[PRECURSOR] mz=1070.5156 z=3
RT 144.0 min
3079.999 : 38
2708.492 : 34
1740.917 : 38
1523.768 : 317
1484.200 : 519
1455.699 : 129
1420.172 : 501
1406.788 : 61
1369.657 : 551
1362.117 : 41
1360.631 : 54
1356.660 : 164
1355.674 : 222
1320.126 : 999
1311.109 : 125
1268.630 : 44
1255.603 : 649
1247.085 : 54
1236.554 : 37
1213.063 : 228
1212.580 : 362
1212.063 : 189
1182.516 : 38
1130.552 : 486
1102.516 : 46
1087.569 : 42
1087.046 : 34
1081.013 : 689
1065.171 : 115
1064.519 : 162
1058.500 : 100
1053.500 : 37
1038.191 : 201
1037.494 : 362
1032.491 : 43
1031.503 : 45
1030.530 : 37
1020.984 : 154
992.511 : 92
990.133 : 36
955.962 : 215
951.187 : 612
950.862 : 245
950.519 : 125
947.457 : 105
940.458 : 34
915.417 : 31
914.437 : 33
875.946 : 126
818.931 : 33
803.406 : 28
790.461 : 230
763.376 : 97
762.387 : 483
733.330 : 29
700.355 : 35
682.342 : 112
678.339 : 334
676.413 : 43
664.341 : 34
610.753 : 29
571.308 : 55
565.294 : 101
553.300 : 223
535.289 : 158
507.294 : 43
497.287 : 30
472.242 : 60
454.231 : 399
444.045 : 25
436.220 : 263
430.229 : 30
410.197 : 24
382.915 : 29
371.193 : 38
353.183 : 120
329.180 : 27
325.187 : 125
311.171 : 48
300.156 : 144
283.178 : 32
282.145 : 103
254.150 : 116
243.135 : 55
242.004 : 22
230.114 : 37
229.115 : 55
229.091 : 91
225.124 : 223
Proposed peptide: ELGATVESYVSYC(+57.02)GGLPAPEHSDNPLRYK
Reliability: secure
Elemental formula: C141H213N37O47S | Mass error: +3.6 ppm | Cleavages seen: 19 of 28 | From protein: Alpha-aminoadipic semialdehyde synthase, mitochondrial (Aass, Q99K67) | Species: Mus musculus | Stretches of unproven order: E1-L2, P17-A18, P19-E20, S22-D23, P25-K29
Peak assignments: b2-H2O 225.12; internal-GAT 230.11; b2 243.14; b3-H2O 282.15; b3 300.16; internal-NPL 325.19; internal-GATV 329.18; b4-H2O 353.18; b4 371.19; b5-H2O 454.23; b5 472.24; b6-H2O 553.30; y9++ 565.29; b6 571.31; y5 676.41; y11++ 678.34; b7-H2O 682.34; b7 700.36; y13++ 762.39; y6 790.46; y14++ 818.93; y16++ 875.95; y17-NH3++ 947.46; y17++ 955.96; y8 992.51; b10-H2O 1031.50; y18++ 1037.49; precursor-H2O+++ 1064.52; y19++ 1081.01; y20++ 1130.55; y21++ 1212.06; y22-NH3++ 1247.09; y22++ 1255.60; y23-H2O++ 1311.11; y23++ 1320.13; y11 1355.67; y24-H2O++ 1360.63; y24++ 1369.66; y25++ 1420.17; y26++ 1455.70; y27++ 1484.20; y13 1523.77

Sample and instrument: Organism(s): Mus musculus. Recorded for this sample: material: primary hepatocytes; genotype: liver-specific Cluh knockout. The peptides result from digestion with trypsin. Peptides were fragmented with HCD and the spectra were recorded on Q Exactive.